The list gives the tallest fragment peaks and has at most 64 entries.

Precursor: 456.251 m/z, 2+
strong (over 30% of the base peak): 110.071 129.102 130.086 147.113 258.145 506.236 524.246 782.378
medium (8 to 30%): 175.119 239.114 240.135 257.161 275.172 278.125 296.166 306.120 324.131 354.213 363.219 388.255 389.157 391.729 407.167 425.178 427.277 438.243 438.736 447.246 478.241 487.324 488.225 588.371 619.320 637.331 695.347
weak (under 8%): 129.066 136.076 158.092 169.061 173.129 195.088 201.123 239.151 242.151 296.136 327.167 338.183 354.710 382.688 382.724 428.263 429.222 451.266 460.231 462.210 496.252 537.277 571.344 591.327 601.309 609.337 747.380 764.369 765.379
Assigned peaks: 147.113 = y1; 275.172 = y2; 388.255 = y3; 487.324 = y4; 588.371 = y5; 363.219 = y6 2+; 391.729 = y7 2+; 324.131 = b3; 425.178 = b4; 524.246 = b5; 637.331 = b6; 129.102 = y1-H2O; 130.086 = y1-NH3; 257.161 = y2-H2O; 258.145 = y2-NH3; 571.344 = y5-NH3; 354.213 = y6-H2O 2+; 382.724 = y7-H2O 2+; 169.061 = b2-H2O; 306.120 = b3-H2O; 407.167 = b4-H2O; 506.236 = b5-H2O; 619.320 = b6-H2O; 747.380 = b7-H2O; 296.136 = a3; 496.252 = a5; 609.337 = a6; 447.246 = parent-H2O 2+; 173.129 = internal TV-CO; 195.088 = internal GH; 201.123 = internal TV; 239.114 = internal HT; 242.151 = internal IQ; 338.183 = internal HTV; 451.266 = internal HTVI; 110.071 = imm(H)
Top hit: EGHTVIQK
Reliability: almost certain, 99%
Competing matches: none found
Mods: none
Elemental formula: C39H66N12O13
Matched intensity: 74%
Measured neutral mass: 910.487 Da

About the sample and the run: Proteins were subjected to digestion with trypsin. Spectra were recorded on Orbitrap Exploris 480 using HCD fragmentation.